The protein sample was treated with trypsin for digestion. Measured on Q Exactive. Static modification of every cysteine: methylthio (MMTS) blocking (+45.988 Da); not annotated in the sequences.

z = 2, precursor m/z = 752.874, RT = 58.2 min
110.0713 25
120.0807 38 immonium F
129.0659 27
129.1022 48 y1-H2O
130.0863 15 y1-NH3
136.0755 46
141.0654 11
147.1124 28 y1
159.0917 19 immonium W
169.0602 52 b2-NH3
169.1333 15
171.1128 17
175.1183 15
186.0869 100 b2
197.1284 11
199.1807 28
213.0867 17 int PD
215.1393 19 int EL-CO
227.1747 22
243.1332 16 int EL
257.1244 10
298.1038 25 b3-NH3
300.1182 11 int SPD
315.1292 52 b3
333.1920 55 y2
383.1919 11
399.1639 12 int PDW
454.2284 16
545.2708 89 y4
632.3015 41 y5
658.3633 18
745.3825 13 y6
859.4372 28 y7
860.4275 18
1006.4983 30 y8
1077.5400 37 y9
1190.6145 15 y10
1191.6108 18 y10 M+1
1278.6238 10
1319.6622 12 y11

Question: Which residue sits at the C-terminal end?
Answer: Lysine, K.

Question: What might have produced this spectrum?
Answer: GQELAFNLSPDWK, 99%

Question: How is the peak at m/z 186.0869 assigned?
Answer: m/z: 186.0869 | Ion: b2 | Description: the first 2 residues (GQ), charge 1+